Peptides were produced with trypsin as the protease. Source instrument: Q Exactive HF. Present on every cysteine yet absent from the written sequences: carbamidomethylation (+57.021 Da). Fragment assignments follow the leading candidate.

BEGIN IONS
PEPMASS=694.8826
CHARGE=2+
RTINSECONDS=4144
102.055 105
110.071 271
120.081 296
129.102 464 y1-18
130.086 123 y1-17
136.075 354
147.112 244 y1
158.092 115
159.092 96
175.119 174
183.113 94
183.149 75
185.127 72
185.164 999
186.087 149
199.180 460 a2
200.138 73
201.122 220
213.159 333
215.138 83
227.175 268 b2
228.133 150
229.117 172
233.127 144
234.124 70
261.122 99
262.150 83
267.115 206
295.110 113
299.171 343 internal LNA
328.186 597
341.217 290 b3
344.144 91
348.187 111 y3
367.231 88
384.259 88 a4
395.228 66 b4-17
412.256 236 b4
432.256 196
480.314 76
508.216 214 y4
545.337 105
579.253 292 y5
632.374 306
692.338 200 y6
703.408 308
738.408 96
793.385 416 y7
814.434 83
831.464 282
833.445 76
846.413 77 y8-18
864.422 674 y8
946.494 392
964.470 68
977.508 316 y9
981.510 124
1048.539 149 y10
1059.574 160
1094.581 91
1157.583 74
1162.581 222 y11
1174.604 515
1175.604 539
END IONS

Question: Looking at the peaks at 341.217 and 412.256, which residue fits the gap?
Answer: Between the peaks lies a gap of 71.039, matching alanine (A), for which the residue mass is 71.037.

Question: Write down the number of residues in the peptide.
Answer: Peptide length = 13 residues.

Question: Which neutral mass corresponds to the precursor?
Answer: Mass (neutral) 1387.751 Da, computed as (m/z − 1.00728) × 2.

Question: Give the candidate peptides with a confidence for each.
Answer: LLNALATLACNSK
Probability correct: 0.99
Looks chimeric with: VIDLDQASLGLSR/2 at m/z 693.88, with 175.119 [y1] | 213.159 [b2] | 262.150 [y2] | 328.186 [b3] | 432.256 [y4] | 545.337 [y5] | 632.374 [y6] | 703.408 [y7] | 831.464 [y8] | 946.494 [y9] | 1059.574 [y10] | 1174.604 [y11]